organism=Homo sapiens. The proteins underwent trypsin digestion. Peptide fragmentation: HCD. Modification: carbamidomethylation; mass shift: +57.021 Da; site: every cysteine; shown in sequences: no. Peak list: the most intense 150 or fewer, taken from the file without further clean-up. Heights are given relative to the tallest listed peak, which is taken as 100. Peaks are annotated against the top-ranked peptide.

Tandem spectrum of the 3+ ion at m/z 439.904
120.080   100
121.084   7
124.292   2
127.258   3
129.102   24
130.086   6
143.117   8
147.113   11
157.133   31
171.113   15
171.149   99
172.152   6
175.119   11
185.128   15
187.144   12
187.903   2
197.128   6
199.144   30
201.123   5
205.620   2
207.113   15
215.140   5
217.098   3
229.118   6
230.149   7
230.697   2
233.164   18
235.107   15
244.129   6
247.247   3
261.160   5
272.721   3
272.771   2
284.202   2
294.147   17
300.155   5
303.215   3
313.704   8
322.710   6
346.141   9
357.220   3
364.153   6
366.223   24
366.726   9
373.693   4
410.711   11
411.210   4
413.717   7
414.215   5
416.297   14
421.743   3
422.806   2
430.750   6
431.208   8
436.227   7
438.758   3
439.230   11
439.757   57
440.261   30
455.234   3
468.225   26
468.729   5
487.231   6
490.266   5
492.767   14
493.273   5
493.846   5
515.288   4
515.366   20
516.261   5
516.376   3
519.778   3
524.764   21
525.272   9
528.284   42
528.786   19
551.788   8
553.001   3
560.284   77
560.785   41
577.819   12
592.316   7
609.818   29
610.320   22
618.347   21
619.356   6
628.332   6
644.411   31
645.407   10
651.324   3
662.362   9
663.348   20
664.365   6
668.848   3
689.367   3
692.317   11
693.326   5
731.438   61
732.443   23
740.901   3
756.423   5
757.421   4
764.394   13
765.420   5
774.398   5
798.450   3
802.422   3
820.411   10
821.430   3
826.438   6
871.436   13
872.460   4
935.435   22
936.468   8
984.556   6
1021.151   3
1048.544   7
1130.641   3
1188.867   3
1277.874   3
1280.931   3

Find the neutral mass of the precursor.
The expression (m/z − 1.00728) × 3 evaluates to 1316.690 Da.

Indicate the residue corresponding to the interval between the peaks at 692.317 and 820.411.
The interval measures 128.094 and matches lysine (K), residue mass 128.095.

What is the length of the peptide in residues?
Number of residues: 11.

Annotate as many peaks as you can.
[(147.113, "y1"), (294.147, "y2"), (431.208, "y3"), (692.317, "y5"), (820.411, "y6"), (410.711, "y6^2"), (935.435, "y7"), (468.225, "y7^2"), (524.764, "y8^2"), (560.284, "y9^2"), (609.818, "y10^2"), (199.144, "b2"), (129.102, "y1-H2O"), (130.086, "y1-NH3"), (230.149, "y2-CH4SO"), (871.436, "y7-CH4SO"), (436.227, "y7-CH4SO^2"), (492.767, "y8-CH4SO^2"), (516.261, "y8-NH3^2"), (528.284, "y9-CH4SO^2"), (577.819, "y10-CH4SO^2"), (171.149, "a2"), (143.117, "int(VA-CO)"), (157.133, "int(AL-CO)"), (171.113, "int(VA)"), (185.128, "int(AL)"), (201.123, "int(LD-CO)"), (229.118, "int(LD)"), (244.129, "int(DK)"), (300.155, "int(ALD)"), (120.080, "immonium F"), (121.084, "immonium F 13C"), (172.152, "a2 13C"), (411.210, "y6^2 13C"), (468.729, "y7^2 13C"), (493.273, "y8-CH4SO^2 13C"), (528.786, "y9-CH4SO^2 13C"), (560.785, "y9^2 13C"), (610.320, "y10^2 13C"), (693.326, "y5 13C")]

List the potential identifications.
VVALDKNFHM[Oxidation]K (99%)

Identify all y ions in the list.
y1, y2, y3, y5, y6, y7, y8, y9 and y10.